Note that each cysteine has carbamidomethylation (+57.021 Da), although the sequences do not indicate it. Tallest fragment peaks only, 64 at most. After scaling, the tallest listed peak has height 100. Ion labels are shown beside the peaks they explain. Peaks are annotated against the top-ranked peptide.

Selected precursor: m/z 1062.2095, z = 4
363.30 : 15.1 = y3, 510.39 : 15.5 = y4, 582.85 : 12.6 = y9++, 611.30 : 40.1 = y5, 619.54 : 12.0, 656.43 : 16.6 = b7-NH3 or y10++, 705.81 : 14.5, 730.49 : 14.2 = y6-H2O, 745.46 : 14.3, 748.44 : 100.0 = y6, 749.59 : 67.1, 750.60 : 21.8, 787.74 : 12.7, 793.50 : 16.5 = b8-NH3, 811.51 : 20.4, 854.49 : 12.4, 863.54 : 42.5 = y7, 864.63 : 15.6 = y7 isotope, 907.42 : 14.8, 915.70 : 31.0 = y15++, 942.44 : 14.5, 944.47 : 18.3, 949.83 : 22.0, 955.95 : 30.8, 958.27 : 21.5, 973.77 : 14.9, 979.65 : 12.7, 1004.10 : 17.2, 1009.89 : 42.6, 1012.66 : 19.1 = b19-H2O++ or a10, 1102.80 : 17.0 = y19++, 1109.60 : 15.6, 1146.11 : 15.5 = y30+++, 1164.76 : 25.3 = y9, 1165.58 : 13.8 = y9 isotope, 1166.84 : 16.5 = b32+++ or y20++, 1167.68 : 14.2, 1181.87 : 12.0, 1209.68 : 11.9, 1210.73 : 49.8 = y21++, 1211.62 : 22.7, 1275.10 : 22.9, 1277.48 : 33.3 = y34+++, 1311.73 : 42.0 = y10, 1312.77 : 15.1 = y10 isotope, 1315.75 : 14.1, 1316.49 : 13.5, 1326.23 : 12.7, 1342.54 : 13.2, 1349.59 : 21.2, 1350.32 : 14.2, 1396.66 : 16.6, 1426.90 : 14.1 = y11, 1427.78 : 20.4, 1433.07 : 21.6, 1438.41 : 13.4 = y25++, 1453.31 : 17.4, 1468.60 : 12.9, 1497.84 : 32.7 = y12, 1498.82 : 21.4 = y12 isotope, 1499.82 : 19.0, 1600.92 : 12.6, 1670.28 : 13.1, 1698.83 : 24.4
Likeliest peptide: TVTNAEGHTETTKEVVKSEDGSDCGDADFDWDHTFSTR at M+1 (prob. 40%); TVTN(deam)AEGHTETTKEVVKSEDGSDCGDADFDWDHTFSTR (prob. 30%)

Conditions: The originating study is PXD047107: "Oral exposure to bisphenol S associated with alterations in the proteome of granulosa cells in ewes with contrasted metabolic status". Source organism: Ovis aries. Sample details: strain: Ile-de-France; material: granulosa cells from preovulatory follicles; fraction: gel band 1. enzyme=trypsin. Acquisition was done on LTQ Orbitrap Velos. Fragment m/z values are accurate only to about 0.5.